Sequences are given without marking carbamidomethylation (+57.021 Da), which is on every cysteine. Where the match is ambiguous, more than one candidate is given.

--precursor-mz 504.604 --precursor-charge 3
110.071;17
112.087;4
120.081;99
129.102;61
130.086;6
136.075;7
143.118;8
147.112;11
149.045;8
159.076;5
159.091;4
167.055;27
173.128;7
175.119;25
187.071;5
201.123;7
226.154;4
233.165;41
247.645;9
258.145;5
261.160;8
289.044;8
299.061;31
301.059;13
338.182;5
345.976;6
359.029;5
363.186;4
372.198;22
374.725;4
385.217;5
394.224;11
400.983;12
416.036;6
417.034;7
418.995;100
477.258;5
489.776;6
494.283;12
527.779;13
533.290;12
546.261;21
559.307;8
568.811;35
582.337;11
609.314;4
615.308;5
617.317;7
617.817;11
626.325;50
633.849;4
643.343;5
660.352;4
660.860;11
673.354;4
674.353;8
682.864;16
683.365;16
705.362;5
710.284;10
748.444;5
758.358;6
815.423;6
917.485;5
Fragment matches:
| m/z | ion |
|---|---|
| 120.081 | imm F |
| 626.325 | y11(2+) |
| 233.165 | a2 |
| 568.811 | y10(2+) |
| 175.119 | y1 |
| 683.365 | y12(2+)+i |
| 682.864 | y12(2+) |
| 533.290 | y9(2+) |
| 494.283 | y3 |
| 617.817 | y11-NH3(2+) |
| 247.645 | y3(2+) |
| 674.353 | y12-NH3(2+) |
| 261.160 | b2 |
| 617.317 | y11-H2O(2+) |
| 136.075 | imm Y |
| 489.776 | y8(2+) |
| 705.362 | y5-NH3 |
| 477.258 | y3-NH3 |
| 112.087 | imm R-NH3 |
| 609.314 | y4 |
Proposed sequence: FLDASGAKLDYRR [confident, 99%]
Share of listed intensity explained: 42% | Backbone bonds with an ion: 8 of 12 | Species: Homo sapiens | Neutral mass: 1510.790 Da | Stretches of unproven order: G6-L9, Y11-R12

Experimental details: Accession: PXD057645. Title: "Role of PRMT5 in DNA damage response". The analysed material came from Homo sapiens. Peptides were produced with trypsin as the protease. Measured on Orbitrap Exploris 240 (HCD).